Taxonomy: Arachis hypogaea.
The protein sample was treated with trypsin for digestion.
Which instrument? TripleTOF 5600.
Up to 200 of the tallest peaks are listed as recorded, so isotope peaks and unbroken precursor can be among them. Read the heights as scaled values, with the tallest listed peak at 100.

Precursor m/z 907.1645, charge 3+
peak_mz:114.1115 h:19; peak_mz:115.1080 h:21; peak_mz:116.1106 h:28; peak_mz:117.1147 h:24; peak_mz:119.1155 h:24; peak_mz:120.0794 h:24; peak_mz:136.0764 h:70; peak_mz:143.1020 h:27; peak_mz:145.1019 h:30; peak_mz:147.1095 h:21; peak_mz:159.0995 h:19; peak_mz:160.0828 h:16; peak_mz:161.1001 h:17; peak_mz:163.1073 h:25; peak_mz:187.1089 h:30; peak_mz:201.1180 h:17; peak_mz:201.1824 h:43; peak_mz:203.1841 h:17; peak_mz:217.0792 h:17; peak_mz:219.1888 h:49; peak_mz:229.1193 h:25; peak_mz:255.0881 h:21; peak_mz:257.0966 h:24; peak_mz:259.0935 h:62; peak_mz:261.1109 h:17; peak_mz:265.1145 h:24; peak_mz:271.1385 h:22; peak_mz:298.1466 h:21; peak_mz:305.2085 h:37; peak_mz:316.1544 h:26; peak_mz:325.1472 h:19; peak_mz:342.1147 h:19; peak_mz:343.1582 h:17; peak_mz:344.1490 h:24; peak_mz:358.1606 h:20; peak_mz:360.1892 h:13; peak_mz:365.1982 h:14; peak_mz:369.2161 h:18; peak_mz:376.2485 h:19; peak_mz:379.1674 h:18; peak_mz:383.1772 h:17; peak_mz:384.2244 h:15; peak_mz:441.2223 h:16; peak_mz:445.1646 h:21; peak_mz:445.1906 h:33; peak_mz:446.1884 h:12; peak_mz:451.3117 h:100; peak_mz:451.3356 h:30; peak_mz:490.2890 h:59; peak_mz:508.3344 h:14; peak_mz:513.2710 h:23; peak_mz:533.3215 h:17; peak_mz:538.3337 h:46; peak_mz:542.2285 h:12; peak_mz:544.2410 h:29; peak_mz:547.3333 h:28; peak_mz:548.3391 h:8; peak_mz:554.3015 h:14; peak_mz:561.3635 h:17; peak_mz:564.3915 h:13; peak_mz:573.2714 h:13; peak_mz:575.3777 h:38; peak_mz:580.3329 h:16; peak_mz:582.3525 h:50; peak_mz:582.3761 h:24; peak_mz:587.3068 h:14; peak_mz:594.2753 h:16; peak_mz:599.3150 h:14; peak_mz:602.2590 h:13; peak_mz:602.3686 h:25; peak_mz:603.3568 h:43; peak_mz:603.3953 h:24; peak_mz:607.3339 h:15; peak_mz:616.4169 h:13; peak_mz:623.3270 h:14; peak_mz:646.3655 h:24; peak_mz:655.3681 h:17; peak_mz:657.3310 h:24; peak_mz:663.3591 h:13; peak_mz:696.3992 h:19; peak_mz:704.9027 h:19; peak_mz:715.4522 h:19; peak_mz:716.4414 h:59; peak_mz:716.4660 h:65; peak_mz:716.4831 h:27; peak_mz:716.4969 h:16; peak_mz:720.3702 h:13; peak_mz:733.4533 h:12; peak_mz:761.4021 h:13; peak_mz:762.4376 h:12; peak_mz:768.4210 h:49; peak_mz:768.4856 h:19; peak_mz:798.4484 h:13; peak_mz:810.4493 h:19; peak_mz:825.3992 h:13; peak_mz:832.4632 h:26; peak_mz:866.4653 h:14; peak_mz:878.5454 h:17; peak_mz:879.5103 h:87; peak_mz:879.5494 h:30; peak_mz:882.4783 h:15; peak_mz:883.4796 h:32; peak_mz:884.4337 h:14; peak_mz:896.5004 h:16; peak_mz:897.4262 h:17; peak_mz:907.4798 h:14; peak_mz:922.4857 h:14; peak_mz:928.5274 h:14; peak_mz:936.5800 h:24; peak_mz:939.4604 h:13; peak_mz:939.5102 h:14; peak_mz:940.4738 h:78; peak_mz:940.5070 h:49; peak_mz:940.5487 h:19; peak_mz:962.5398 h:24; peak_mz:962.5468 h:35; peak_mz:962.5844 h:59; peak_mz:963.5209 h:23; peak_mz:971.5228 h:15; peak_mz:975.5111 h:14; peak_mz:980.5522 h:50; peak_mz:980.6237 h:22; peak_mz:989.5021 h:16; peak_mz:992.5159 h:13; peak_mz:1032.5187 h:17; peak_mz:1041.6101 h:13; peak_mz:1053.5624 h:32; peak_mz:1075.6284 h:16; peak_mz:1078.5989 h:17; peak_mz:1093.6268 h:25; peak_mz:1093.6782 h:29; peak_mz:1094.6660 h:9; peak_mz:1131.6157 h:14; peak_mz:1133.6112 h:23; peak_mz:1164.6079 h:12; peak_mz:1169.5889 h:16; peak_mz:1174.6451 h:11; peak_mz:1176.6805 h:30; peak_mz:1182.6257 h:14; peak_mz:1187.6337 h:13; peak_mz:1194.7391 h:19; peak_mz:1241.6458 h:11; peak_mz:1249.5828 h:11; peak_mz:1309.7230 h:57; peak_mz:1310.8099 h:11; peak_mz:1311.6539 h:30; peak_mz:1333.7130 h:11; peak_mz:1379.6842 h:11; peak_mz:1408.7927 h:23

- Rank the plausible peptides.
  {"(+304.21)-AGGIIYTITDVEELGDWMK(+304.21)": "99%"}

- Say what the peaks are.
  451.31 → y1
582.35 → y2
768.42 → y3
883.48 → y4
940.47 → y5
1053.56 → y6
1182.63 → y7
1311.65 → y8
376.25 → b1
490.29 → b3
716.47 → b5
879.51 → b6
980.55 → b7
1093.63 → b8
1309.72 → b10
1408.79 → b11
922.49 → y5-H2O
1164.61 → y7-H2O
962.55 → b7-H2O
1075.63 → b8-H2O
1176.68 → b9-H2O
358.16 → internal VEE
445.19 → internal TDVE
136.08 → Imm-Y
305.21 → whole tag
114.11 → tag reporter
115.11 → tag reporter
116.11 → tag reporter
117.11 → tag reporter
119.12 → tag reporter

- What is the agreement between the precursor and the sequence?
  Calc. m/z 907.1539, error +11.6 ppm.

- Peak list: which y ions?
  y1, y2, y3, y4, y5, y6, y7 and y8.

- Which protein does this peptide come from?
  tRNA (guanine-N(7)-)-methyltransferase (Ahy_A10g048051, A0A445B4B0), residues 179 to 197; the same sequence is also encoded elsewhere (other genes: 1).

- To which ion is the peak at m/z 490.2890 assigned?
  The ion b3 gives the peak at m/z 490.2890; it corresponds to the first 3 residues (AGG), charge 1+.